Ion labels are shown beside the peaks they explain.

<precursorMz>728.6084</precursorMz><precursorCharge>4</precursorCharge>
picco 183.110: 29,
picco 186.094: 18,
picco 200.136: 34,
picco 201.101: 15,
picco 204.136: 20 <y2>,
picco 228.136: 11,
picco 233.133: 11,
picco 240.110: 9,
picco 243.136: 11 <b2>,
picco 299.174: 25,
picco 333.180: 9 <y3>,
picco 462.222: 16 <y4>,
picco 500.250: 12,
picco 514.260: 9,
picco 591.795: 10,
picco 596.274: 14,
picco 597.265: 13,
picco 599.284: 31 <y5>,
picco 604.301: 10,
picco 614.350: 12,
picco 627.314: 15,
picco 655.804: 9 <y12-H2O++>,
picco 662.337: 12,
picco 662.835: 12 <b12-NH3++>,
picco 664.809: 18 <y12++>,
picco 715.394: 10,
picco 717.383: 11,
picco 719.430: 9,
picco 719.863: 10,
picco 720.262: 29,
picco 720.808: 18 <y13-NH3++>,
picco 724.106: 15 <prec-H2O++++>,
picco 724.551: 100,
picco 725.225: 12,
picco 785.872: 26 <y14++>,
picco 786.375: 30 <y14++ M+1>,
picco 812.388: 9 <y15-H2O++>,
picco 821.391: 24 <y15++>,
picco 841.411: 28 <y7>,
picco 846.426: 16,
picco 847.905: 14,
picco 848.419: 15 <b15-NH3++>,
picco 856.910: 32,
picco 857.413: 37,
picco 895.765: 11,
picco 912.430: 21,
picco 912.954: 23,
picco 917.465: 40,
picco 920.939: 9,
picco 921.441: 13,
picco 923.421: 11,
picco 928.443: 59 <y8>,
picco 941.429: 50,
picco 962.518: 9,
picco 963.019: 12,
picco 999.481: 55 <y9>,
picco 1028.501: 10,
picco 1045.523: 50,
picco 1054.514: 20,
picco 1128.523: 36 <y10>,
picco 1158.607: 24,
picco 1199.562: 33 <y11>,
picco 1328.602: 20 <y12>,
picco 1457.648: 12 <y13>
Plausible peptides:
- Q(+0.98)LEAEKLELQSALEEAEASLEHEEGK - likely
- QLEAEKLELQSALEEAEASLEHEEGK isolated at M+1 - long shot
- QLEAEKLELQ(+0.98)SALEEAEASLEHEEGK - long shot
Precursor neutral mass: 2910.404 Da

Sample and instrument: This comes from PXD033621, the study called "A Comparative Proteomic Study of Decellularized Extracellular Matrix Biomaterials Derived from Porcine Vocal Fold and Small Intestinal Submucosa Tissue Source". Sample species: Sus scrofa. Conditions of this sample: material: vocal fold; treatment: decellularized. Protease for the digest: trypsin. Recorded on Orbitrap Fusion.